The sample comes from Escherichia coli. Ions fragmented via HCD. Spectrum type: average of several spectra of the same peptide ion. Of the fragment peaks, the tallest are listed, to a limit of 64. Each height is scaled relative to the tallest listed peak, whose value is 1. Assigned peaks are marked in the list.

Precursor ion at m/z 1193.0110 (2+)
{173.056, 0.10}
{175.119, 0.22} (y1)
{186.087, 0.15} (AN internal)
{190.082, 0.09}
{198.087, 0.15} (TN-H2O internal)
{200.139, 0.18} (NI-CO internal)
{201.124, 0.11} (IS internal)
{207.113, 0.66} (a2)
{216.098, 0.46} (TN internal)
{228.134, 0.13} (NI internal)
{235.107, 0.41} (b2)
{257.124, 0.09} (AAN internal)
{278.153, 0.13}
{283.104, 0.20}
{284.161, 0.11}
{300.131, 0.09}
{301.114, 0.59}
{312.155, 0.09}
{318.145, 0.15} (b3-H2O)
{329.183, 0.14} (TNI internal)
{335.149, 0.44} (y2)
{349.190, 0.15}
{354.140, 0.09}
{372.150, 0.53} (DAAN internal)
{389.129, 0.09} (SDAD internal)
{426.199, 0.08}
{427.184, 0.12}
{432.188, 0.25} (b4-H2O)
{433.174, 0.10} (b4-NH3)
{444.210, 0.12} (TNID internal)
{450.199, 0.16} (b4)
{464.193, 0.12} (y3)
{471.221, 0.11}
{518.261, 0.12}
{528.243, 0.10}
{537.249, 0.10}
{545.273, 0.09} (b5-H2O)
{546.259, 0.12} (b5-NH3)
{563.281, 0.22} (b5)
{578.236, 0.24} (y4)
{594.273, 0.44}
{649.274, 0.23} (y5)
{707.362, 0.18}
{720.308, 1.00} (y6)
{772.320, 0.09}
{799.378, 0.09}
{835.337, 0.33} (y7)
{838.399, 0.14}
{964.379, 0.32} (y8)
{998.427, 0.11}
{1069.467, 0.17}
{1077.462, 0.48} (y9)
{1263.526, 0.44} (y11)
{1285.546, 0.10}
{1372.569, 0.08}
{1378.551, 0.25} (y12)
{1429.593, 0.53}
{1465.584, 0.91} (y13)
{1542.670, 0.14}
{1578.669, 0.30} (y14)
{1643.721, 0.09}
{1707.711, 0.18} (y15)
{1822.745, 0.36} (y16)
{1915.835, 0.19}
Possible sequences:
#1 SFTNIDEISDADIEDAANEC[Carbamidomethyl]R, high
Modifications: carbamidomethylation on C20; Share of listed intensity explained: 69%; Order not fixed by the main ion series: S1-F2, T3-N4, A11-D12